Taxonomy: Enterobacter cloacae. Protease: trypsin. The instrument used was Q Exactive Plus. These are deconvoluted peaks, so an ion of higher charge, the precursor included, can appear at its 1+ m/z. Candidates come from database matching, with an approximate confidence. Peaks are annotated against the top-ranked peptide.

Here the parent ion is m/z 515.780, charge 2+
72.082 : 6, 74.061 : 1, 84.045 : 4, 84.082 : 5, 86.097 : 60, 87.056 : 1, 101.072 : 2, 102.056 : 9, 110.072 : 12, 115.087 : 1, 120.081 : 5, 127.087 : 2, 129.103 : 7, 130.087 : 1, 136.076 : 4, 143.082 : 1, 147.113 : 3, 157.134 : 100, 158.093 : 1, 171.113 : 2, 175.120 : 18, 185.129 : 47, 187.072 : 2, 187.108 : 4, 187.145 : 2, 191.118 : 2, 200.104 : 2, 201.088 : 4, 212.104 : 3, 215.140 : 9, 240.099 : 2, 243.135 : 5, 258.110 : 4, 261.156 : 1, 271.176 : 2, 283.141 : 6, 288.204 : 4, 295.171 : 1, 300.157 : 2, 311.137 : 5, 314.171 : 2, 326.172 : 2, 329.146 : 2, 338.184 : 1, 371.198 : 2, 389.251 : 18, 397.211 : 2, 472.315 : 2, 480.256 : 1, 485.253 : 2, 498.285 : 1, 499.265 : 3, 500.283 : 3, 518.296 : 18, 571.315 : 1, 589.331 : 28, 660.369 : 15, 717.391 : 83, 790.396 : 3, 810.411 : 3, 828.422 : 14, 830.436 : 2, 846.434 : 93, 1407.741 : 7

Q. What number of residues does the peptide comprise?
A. It contains 10 residues.

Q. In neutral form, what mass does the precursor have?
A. 1029.545 Da, found by subtracting 1.00728 from the m/z and multiplying the difference by 2.

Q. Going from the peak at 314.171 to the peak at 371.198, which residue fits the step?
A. The peaks are 57.027 apart, matching glycine (G) with residue mass 57.021.

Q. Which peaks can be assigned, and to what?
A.
* 175.120 = y_1
* 288.204 = y_2
* 389.251 = y_3
* 518.296 = y_4
* 589.331 = y_5
* 295.171 = y_5^2+
* 660.369 = y_6
* 717.391 = y_7
* 846.434 = y_8
* 185.129 = b_2
* 314.171 = b_3
* 371.198 = b_4
* 158.093 = y_1-17
* 271.176 = y_2-17
* 500.283 = y_4-18
* 571.315 = y_5-18
* 828.422 = y_8-18
* 157.134 = a_2
* 115.087 = internal AA-28
* 143.082 = internal AA
* 187.072 = internal EG
* 187.145 = internal TI-28
* 200.104 = internal GAA
* 201.088 = internal AE
* 215.140 = internal TI
* 240.099 = internal EGA-18
* 243.135 = internal LE
* 258.110 = internal EGA
* 300.157 = internal LEG
* 329.146 = internal EGAA
* 74.061 = imm. T
* 84.045 = imm. E-18
* 86.097 = imm. L/I
* 102.056 = imm. E

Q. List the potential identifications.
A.
* ALEGAAETIR	99%